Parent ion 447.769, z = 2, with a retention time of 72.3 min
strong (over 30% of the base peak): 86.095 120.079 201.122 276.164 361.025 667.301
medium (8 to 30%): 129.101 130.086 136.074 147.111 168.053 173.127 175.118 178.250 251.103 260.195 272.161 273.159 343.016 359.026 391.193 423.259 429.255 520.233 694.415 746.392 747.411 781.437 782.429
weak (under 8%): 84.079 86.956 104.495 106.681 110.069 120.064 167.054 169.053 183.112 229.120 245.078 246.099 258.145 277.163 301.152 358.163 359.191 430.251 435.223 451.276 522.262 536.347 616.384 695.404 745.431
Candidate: LSSAIYLK
Reliability: 99%
Elemental formula: C42H71N9O12
Intensity explained: 43%
Backbone bonds with an ion: 6 of 7
Order taken from the database: S3-A4
Fragment assignments: {"y1": 147.111, "y2": 260.195, "y3": 423.259, "y4": 536.347, "y6": 694.415, "y7": 781.437, "b2": 201.122, "b4": 359.191, "y1-H2O": 129.101, "y1-NH3": 130.086, "b2-H2O": 183.112, "a2": 173.127, "SAI internal": 272.161, "SAIY internal": 435.223, "imm. K-NH3": 84.079, "imm. L/I": 86.095, "imm. Y": 136.074}

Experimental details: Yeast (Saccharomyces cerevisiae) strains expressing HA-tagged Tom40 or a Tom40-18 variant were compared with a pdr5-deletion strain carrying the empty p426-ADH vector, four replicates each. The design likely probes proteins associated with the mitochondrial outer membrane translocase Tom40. Conditions of this sample: organism: Saccharomyces cerevisiae. Digestion was done with trypsin. Fragmentation technique: HCD.